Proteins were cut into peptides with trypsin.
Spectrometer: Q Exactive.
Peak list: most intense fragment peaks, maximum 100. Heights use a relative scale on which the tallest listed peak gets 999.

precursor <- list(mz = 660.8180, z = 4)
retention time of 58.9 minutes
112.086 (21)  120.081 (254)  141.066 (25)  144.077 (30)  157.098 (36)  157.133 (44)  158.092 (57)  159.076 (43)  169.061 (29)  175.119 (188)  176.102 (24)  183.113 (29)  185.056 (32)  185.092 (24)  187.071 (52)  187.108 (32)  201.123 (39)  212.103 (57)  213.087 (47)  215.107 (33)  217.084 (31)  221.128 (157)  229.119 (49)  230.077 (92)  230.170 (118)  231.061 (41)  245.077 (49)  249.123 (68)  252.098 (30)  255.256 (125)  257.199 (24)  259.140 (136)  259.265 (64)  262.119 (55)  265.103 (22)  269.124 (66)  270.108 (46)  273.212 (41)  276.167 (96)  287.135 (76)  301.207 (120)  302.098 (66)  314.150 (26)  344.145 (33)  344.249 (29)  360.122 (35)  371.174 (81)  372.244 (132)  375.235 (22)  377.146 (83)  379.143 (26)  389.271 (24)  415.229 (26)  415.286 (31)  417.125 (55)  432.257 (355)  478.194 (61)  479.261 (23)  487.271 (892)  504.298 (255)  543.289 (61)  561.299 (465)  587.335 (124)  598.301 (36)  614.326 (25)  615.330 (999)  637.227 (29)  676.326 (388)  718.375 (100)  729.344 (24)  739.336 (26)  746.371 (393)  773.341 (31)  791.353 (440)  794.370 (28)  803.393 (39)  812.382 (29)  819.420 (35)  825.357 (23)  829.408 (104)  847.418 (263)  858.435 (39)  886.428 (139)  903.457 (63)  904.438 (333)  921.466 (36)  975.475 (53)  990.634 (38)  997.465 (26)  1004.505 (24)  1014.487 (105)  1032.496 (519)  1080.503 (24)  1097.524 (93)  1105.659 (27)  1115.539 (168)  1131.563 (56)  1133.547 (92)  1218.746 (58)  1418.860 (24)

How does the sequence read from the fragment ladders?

Precursor record: m/z 660.8180 | charge 4+ | neutral mass 2639.243 Da.

y series read C-terminus first; origin at water plus a proton (19.018):
y1 175.119: +156.101 = R
y2 276.167: +101.048 = T
y3 375.235: +99.068 = V
y4 432.257: +57.022 = G
y5 561.299: +129.042 = E
y6 676.326: +115.027 = D
y7 791.353: +115.027 = D
y9 975.475: +184.122 = maybe A + L/I; order not shown
y? 1131.563: +156.088 = maybe R, or G + V; order not shown
MH+ minus the last y ion: 1508.69 = an unresolved gap

b series, read from the N-terminus, starting from a proton (1.007):
b1 301.207: +300.200 = A with the terminal +229.16
b2 372.244: +71.037 = A
b3 487.271: +115.027 = D
b4 615.330: +128.059 = Q
b5 746.371: +131.041 = M
b6 847.418: +101.047 = T
b7 904.438: +57.020 = G
b8 1032.496: +128.058 = Q
b9 1133.547: +101.051 = T

Given the precursor mass, the b ion at 1133.547 and the y ion at 1131.563 break bonds that are 376.15 apart: an unresolved gap

Together the steps give [+229.1629]-AADQMTGQT{376.15}{156.088}{184.122}DDEGVTR, with each open stretch written as its mass.

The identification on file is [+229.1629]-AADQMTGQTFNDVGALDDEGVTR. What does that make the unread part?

Gap 376.15 -> FND (376.138)
Gap 156.088 -> VG (156.090)
Gap 184.122 -> AL (184.121)
Total: 2639.234 Da calculated, 2639.243 Da from the precursor.

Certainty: 0.99
Marked peaks: 112.086 = immonium R-NH3, 120.081 = immonium F, 141.066 = int. TG-H2O, 157.098 = int. VG, 158.092 = y1-NH3, 159.076 = int. TG, 175.119 = y1, 183.113 = int. VT-H2O, 187.071 = int. AD, 201.123 = int. VT, 217.084 = int. DE-CO, 221.128 = int. TF-CO, 229.119 = int. LD, 230.077 = int. ND, 230.170 = whole tag, 231.061 = int. DD, 245.077 = int. DE, 249.123 = int. TF, 259.140 = y2-NH3, 262.119 = int. FN, 269.124 = int. TGQ-H2O, 273.212 = a1, 276.167 = y2, 287.135 = int. TGQ, 301.207 = b1, 302.098 = int. DEG, 344.145 = int. LDD, 344.249 = a2, 372.244 = b2, 375.235 = y3, 377.146 = int. FND, 415.229 = y4-NH3, 417.125 = int. DDEG, 432.257 = y4, 478.194 = int. TFND, 487.271 = b3, 543.289 = y5-H2O, 561.299 = y5, 587.335 = a4, 598.301 = b4-NH3, 615.330 = b4, 676.326 = y6, 718.375 = a5, 729.344 = b5-NH3, 746.371 = b5, 773.341 = y7-H2O, 791.353 = y7, 819.420 = a6, 829.408 = b6-H2O, 847.418 = b6, 886.428 = b7-H2O, 904.438 = b7, 975.475 = y9, 1004.505 = a8, 1014.487 = b8-H2O, 1032.496 = b8, 1115.539 = b9-H2O, 1131.563 = y11, 1133.547 = b9